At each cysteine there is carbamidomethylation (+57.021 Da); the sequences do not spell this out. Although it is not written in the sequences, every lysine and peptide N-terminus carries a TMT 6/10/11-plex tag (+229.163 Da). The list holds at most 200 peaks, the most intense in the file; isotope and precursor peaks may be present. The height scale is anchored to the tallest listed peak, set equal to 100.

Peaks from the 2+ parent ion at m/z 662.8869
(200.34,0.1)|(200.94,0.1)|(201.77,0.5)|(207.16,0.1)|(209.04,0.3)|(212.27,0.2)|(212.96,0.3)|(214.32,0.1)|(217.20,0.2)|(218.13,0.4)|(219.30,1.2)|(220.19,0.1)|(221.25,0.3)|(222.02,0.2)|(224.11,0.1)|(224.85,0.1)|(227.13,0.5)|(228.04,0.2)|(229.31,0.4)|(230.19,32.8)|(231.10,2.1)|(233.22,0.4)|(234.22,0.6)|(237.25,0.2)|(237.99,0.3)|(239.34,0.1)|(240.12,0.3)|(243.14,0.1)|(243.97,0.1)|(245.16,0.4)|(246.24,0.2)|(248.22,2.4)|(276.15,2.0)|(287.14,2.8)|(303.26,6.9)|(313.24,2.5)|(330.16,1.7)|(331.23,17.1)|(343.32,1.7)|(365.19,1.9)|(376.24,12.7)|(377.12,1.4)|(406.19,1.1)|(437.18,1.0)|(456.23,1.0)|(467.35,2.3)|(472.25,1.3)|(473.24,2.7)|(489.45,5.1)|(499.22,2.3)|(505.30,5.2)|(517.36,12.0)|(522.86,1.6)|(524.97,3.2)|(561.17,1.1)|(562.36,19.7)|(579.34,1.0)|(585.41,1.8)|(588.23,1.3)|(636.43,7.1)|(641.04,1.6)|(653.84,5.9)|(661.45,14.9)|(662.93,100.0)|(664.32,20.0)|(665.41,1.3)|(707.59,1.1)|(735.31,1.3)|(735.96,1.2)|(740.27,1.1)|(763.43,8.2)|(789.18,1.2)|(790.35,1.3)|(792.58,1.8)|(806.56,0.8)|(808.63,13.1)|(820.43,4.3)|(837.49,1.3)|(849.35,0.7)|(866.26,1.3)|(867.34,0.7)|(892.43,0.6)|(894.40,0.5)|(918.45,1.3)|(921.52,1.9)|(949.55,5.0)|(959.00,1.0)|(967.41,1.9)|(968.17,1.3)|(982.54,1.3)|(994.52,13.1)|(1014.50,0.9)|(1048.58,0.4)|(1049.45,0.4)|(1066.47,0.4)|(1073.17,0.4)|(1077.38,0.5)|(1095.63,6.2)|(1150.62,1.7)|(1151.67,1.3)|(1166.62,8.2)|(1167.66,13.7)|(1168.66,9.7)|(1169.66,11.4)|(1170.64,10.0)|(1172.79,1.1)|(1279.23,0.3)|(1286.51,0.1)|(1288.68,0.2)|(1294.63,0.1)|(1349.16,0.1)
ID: TWFVGEK (99%)
PTMs: only the fixed ones
Precursor mass error: -0.0 ppm
Backbone bonds with an ion: 5 of 6
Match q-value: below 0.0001
Protein: Glutathione S-transferase Mu 4 (Gstm4, Q8R5I6)
Location: 146-152
Taxon: Mus musculus
Neutral mass: 1323.759 Da
Stretches of unproven order: F3-V4
Matched peaks: [(303.26, "a1"), (331.23, "b1"), (376.24, "y1"), (377.12, "y1 13C"), (499.22, "b2-H2O"), (505.30, "y2"), (517.36, "b2"), (562.36, "y3"), (636.43, "a3"), (653.84, "p-H2O++"), (763.43, "b4"), (808.63, "y5"), (820.43, "b5"), (921.52, "a6"), (949.55, "b6"), (994.52, "y6")]

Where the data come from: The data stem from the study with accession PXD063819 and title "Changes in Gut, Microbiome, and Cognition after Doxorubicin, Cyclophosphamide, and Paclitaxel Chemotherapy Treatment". Taxon: Mus musculus. Proteins were subjected to digestion with trypsin. MS used: Orbitrap Eclipse. Expect fragment mass errors of up to 0.5 m/z.